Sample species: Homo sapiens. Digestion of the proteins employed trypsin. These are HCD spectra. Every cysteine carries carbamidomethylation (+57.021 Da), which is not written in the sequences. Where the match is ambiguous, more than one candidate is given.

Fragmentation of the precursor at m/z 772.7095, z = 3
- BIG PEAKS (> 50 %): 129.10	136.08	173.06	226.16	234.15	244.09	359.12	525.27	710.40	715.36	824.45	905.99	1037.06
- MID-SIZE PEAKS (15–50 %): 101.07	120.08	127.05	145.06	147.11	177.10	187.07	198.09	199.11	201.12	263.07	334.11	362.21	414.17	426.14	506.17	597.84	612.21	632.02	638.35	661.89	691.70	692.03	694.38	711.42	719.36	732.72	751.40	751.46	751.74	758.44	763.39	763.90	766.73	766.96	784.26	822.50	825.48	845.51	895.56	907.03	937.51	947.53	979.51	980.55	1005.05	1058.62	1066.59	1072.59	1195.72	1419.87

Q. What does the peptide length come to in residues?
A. Residue count: 20.

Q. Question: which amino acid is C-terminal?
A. Lysine (K)

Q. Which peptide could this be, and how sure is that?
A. GDADM(ox)YDLPKKEDALLYQSK
Conf.: secure

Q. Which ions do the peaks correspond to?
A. 147.11 -> y1, 234.15 -> y2, 362.21 -> y3, 525.27 -> y4, 638.35 -> y5, 937.51 -> y8, 710.40 -> y12(2+), 824.45 -> y14(2+), 905.99 -> y15(2+), 979.51 -> y16(2+), 715.36 -> y18(3+), 173.06 -> b2, 244.09 -> b3, 359.12 -> b4, 129.10 -> y1-H2O, 145.06 -> a2, 101.07 -> imm. Q, 136.08 -> imm. Y